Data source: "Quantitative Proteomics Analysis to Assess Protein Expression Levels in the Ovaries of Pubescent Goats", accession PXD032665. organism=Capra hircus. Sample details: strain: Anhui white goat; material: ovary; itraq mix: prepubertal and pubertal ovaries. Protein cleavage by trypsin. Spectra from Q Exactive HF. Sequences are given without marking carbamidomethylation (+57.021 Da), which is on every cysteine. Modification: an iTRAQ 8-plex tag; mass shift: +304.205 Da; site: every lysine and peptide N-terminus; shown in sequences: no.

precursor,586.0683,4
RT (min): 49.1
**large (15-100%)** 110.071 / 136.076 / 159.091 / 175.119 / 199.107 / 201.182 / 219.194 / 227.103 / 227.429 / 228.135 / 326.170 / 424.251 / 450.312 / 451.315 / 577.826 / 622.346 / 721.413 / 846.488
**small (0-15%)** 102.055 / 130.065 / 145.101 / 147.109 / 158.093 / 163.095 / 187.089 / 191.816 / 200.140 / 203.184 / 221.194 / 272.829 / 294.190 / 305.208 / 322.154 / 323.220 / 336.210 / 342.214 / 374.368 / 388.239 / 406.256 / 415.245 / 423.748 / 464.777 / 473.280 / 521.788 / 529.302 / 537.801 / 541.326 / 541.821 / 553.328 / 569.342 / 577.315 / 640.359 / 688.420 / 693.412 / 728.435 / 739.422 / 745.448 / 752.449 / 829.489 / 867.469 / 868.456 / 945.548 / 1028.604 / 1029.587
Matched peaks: 451.315 [y1+] | 336.210 [y3++] | 728.435 [y4+] | 829.489 [y5+] | 415.245 [y5++] | 464.777 [y6++] | 529.302 [y7++] | 577.826 [y8++] | 406.256 [b1+] | 553.328 [b2+] | 640.359 [b3+] | 739.422 [b4+] | 622.346 [b3-H2O+] | 721.413 [b4-H2O+] | 326.170 [internal-VPE] | 102.055 [imm(E)] | 110.071 [imm(H)] | 136.076 [imm(Y)] | 159.091 [imm(W)]
Putative IDs: {"TFSVWYVPEVTGT[Dehydrated]HK": "85%"}
Modifications: dehydration on T13
Elemental formula: C97[13C]14H165N25[15N]2O28
Theoretical neutral mass: 2340.2728 Da
Precursor mass error: -12.2 ppm
Share of listed intensity explained: 36%
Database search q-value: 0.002
Precursor neutral mass: 2340.244 Da
Residues the ladder does not order: W5-V7, T13-H14